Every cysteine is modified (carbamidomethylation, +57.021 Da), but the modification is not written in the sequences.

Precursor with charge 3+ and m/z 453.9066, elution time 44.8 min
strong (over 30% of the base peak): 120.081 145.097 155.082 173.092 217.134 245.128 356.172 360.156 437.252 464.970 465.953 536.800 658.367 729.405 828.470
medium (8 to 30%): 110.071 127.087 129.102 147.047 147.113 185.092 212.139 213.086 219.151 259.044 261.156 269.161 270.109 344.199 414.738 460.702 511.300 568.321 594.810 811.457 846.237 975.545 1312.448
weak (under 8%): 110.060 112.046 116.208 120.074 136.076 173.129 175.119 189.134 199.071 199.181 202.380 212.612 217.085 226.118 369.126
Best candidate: ATDPFVAFHINK
Match probability: 99%
Not ruled out: none
Modified residues: none; Calculated monoisotopic mass: 1358.6983 Da; Mass error: -0.2 ppm; Explained intensity: 70%; Order not fixed by the main ion series: A1-T2, H9-I10
Identified fragments: {"imm(H)": 110.07, "imm(F)": 120.08, "y1-H2O": 129.10, "a2": 145.10, "y1": 147.11, "b2-H2O": 155.08, "b2": 173.09, "internal DP-CO": 185.09, "internal DP": 213.09, "internal PF-CO": 217.13, "internal PF": 245.13, "y2": 261.16, "b3-H2O": 270.11, "internal PFV": 344.20, "internal AFH": 356.17, "internal DPF": 360.16, "y7(2+)": 414.74, "y4": 511.30, "y9(2+)": 536.80, "y5": 658.37, "y6": 729.41, "y7-NH3": 811.46, "y7": 828.47, "y8": 975.55}

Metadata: The specimen is from Homo sapiens. For these spectra the fragmentation method was HCD.